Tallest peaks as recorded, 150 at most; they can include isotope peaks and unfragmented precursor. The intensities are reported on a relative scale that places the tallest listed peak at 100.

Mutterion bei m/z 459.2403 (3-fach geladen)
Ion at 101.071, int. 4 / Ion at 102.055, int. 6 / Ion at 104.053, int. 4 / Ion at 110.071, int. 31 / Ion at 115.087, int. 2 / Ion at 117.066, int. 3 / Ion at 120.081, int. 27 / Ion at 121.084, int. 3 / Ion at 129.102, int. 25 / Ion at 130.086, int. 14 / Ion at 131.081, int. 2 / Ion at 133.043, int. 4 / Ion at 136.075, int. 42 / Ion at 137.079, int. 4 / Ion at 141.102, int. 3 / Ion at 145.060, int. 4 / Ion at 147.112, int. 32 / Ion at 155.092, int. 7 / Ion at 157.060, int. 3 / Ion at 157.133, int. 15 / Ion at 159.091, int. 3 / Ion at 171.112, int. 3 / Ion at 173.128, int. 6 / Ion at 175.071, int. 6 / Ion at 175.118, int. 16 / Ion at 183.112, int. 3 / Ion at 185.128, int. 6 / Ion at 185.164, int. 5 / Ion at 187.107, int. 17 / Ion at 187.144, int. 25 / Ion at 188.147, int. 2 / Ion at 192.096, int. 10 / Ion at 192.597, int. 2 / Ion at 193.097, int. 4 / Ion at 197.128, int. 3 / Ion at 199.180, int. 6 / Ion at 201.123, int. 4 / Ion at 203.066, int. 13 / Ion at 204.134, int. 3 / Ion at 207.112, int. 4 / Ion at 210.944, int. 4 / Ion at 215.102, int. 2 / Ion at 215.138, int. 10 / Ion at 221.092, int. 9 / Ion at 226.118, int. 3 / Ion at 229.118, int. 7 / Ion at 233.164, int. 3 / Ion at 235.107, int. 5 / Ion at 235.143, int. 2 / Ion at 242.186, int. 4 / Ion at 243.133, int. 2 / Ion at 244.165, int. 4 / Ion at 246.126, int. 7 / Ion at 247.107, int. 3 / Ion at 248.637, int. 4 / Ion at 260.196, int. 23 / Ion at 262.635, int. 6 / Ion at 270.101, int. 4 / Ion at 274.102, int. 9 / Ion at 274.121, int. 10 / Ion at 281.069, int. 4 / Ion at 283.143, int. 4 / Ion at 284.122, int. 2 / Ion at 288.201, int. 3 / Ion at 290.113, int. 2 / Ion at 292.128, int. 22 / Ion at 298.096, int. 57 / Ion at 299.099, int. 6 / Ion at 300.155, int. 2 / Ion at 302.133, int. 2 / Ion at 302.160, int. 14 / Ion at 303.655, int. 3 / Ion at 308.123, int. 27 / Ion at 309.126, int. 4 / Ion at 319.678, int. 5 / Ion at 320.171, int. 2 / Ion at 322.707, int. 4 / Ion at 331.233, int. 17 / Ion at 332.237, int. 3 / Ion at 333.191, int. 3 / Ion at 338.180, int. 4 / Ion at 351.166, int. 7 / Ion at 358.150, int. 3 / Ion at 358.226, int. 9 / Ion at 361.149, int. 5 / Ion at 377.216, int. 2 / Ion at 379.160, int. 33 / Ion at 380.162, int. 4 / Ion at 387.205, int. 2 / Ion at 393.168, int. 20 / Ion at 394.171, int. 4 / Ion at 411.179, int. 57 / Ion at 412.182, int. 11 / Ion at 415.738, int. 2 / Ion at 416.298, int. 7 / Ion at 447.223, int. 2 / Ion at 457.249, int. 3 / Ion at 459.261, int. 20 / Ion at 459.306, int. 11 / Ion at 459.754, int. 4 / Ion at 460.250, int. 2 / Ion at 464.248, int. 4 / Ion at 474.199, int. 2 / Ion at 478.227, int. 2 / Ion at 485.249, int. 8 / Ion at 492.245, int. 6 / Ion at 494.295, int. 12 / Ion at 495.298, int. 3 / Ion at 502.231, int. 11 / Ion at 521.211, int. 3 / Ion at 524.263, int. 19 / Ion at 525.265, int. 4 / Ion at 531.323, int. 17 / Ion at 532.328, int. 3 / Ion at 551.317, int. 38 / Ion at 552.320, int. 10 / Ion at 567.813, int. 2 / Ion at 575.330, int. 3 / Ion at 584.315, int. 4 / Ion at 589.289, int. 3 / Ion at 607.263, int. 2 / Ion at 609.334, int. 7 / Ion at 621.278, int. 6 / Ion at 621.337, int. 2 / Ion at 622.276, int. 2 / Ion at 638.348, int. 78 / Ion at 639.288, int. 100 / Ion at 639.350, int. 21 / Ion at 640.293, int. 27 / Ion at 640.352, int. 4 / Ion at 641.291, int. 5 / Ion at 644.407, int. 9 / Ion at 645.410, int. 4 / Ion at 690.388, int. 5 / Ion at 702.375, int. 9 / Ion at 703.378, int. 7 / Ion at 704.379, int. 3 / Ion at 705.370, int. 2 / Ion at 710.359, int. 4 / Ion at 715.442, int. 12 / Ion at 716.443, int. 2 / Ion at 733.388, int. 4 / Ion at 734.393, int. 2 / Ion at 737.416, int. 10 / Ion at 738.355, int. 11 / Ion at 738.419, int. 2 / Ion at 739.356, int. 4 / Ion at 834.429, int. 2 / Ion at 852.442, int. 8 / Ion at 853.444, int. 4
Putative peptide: HC(+57.02)ILDVSGYAIK
Estimated confidence: confident
Other possibilities: none close
Mods: carbamidomethylation on C2
Molecular formula: C61H98N16O18S
Calculated mass: 1374.6966 Da
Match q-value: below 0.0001
Measured neutral mass: 1374.699 Da
Order not fixed by the main ion series: H1-C2
Fragment annotation:
y1 +K 147.112
y2 +I 260.196
y3 +A 331.233
y4 +Y 494.295
y5 +G 551.317
y6 +S 638.348
y6++ 319.678
y7 +V 737.416
y8 +D 852.442
b2 +HC(+57.02) 298.096
b3 +I 411.179
b4 +L 524.263
b4++ 262.635
b5 +D 639.288
b6 +V 738.355
y1-H2O 129.102
y1-NH3 130.086
y2-H2O 242.186
y8-H2O 834.429
b3-H2O 393.168
b5-H2O 621.278
a2 270.101
a6 710.359
int SG-CO 117.066
int SG 145.060
int AI-CO 157.133
int AI 185.128
int VS 187.107
int GY-CO 193.097
int LD-CO 201.123
int YA-CO 207.112
int DV 215.102
int GY 221.092
int LD 229.118
int YA 235.107
int C(+57.02)I-CO 246.126
int C(+57.02)I 274.121
int DVS-H2O 284.122
int SGY-H2O 290.113
int GYA 292.128
int DVS 302.133
int SGY 308.123
int SGYA 379.160
int C(+57.02)IL 387.205
int C(+57.02)ILD 502.231
imm(H) 110.071
imm(C(cam)) 133.043
imm(Y) 136.075
imm(Y) iso1 137.079
b2 iso1 299.099
int SGY iso1 309.126
y3 iso1 332.237
int SGYA iso1 380.162
b3-H2O iso1 394.171
b3 iso1 412.182
y4 iso1 495.298
b4 iso1 525.265
y5 iso1 552.320
b5-H2O iso1 622.276
y6 iso1 639.350
b5 iso1 640.293
y6 iso2 640.352
b5 iso2 641.291
y7 iso1 738.419
b6 iso1 739.356
y8 iso1 853.444

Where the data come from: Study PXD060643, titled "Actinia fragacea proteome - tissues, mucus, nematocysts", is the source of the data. Biological source: Actinia fragacea. Recorded for this sample: material: nematocysts; extract: SDT buffer protein extract, trypsin digest. Proteins were subjected to digestion with trypsin. Mass spectrometer used: Q Exactive HF.